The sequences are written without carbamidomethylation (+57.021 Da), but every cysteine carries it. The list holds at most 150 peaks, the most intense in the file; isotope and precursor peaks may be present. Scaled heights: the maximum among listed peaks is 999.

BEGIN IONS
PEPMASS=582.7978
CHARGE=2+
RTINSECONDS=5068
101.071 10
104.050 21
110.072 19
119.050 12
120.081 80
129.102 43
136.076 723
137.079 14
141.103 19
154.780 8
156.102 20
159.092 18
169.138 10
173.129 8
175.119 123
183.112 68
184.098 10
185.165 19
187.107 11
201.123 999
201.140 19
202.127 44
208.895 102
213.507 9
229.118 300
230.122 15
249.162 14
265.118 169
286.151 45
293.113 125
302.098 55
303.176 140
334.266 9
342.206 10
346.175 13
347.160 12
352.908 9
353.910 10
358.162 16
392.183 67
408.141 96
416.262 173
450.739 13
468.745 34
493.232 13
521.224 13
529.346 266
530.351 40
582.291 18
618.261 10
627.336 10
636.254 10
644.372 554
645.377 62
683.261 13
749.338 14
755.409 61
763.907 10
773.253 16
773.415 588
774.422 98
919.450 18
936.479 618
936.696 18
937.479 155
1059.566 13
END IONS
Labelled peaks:
ion	m/z
y1 +R	175.12
y2 +Q	303.18
y3 +I	416.26
y4 +L	529.35
y5 +D	644.37
y6 +E	773.42
y7 +Y	936.48
y7(2+)	468.75
b2 +DL	229.12
b3 +Y	392.18
b4 +E	521.22
b5 +D	636.25
b6 +L	749.34
y2-17	286.15
y6-18	755.41
y7-17	919.45
a2	201.12
a4	493.23
internal-YE-28	265.12
internal-YE	293.11
internal-EDL	358.16
internal-YED	408.14
immonium Q	101.07
immonium Y	136.08
immonium Y isotope	137.08
a2 isotope	202.13
b2 isotope	230.12
y4 isotope	530.35
y5 isotope	645.38
y6 isotope	774.42
y7 isotope	937.48
Possible sequences:
#1 DLYEDLIQR [almost certain]
Modifications: none
Chemical formula: C51H81N13O18
Calculated monoisotopic mass: 1163.5823 Da
Matched intensity: 88%
Bonds covered: 7 of 8
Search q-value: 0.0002
Neutral mass: 1163.581 Da
Stretches of unproven order: D1-L2

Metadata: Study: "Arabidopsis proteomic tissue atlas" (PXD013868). Sample species: Arabidopsis thaliana. Atlas of the proteome and phosphoproteome of 30 tissues of Arabidopsis thaliana Col-0, with protein complex profiling by size-exclusion chromatography in leaf, flower and root, and a seed protein chase experiment with cycloheximide or MG132 over 8 to 24 h. Each sample was deeply fractionated offline, so runs are fractions of samples. Conditions of this sample: strain: Columbia-0; genotype: wild type. enzyme=trypsin. Instrument = Q Exactive HF; fragmentation = HCD.